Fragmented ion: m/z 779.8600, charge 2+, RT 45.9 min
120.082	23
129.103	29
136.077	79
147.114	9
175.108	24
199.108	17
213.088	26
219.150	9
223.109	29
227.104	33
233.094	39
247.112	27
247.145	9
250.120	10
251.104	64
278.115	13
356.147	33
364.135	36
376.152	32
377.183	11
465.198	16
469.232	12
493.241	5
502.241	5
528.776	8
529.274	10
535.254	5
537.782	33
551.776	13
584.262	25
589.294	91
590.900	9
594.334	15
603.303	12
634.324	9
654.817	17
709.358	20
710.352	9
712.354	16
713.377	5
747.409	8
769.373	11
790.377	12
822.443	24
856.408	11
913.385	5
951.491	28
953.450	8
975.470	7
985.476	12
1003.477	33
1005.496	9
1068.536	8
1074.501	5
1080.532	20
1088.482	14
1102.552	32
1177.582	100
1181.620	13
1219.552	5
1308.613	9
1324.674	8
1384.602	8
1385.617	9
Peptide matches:
1. YSMPEELDKGSFVG - 99%
Calculated monoisotopic mass: 1557.7021 Da
Precursor error: +2.1 ppm
Bonds covered: 8 of 13
Order not shown by the fragments: Y1-S2, K9-F12, V13-G14
Fragment matches:
120.082	imm. F
136.077	imm. Y
175.108	y2
199.108	internal-PE-CO
219.150	internal-FV-CO
223.109	a2
227.104	internal-PE
233.094	b2-H2O
247.145	internal-FV
251.104	b2
356.147	internal-PEE
364.135	b3-H2O
469.232	internal-PEEL
584.262	internal-PEELD
589.294	y11++
594.334	y6
654.817	y12++
709.358	y7
712.354	internal-PEELDK
822.443	y8
951.491	y9
1080.532	y10
1177.582	y11
1219.552	b11-H2O
1308.613	y12
1384.602	b12
1385.617	b12 13C

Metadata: Taxon: Homo sapiens. These are HCD spectra.